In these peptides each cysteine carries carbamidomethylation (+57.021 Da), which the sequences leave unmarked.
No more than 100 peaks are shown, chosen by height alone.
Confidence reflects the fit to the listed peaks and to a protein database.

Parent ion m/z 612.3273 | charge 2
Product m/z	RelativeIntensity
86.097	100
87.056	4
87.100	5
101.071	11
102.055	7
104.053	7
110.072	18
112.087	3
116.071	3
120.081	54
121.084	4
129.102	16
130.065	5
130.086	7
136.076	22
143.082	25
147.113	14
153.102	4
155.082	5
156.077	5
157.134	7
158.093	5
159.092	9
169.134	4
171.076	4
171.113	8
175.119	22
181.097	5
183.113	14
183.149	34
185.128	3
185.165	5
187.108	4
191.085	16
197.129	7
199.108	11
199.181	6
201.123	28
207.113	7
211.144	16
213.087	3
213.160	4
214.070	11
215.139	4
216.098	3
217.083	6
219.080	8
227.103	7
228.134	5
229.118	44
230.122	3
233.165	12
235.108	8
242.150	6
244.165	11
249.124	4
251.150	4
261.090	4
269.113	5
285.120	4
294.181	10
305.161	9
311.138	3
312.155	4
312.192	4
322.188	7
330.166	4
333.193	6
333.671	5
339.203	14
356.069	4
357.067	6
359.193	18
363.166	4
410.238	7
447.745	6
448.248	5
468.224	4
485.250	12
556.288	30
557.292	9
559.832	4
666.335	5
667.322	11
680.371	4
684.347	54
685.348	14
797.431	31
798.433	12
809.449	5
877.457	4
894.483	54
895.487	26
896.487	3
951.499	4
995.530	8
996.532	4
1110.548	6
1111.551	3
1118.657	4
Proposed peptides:
1. LDTPLQAYFR [99%]
Formula: C57H86N14O16 | Theoretical neutral mass: 1222.6346 Da | Bonds covered: 9 of 9 | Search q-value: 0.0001 | Taxon: Staphylococcus aureus | Precursor neutral mass: 1222.640 Da
Ions assigned:
mz,ion
175.12,y1 +R
322.19,y2 +F
485.25,y3 +Y
556.29,y4 +A
684.35,y5 +Q
797.43,y6 +L
894.48,y7 +P
447.75,y7 2+
995.53,y8 +T
1110.55,y9 +D
229.12,b2 +LD
330.17,b3 +T
158.09,y1-NH3
305.16,y2-NH3
468.22,y3-NH3
667.32,y5-NH3
877.46,y7-NH3
312.16,b3-H2O
201.12,a2
171.11,int TP-CO
181.10,int TP-H2O
183.15,int PL-CO
199.11,int TP
207.11,int AY-CO
211.14,int PL
217.08,int DT
235.11,int AY
242.15,int LQ
294.18,int TPL-H2O
311.14,int YF
312.19,int TPL
339.20,int PLQ
363.17,int QAY
410.24,int PLQA
86.10,imm. L/I
101.07,imm. Q
112.09,imm. R-NH3
120.08,imm. F
136.08,imm. Y
87.10,imm. L/I 13C
121.08,imm. F 13C
230.12,b2 13C
448.25,y7 2+ 13C
557.29,y4 13C
685.35,y5 13C
798.43,y6 13C
895.49,y7 13C
896.49,y7 13C2
996.53,y8 13C
1111.55,y9 13C

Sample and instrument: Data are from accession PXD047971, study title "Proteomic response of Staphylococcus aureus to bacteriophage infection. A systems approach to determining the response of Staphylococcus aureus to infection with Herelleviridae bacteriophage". Taxonomy: Staphylococcus aureus. Sample details: strain: SA191REV (sequence type 239); material: cells; medium: LB. Proteins were proteolysed with trypsin. What were the spectra measured on? Q Exactive HF.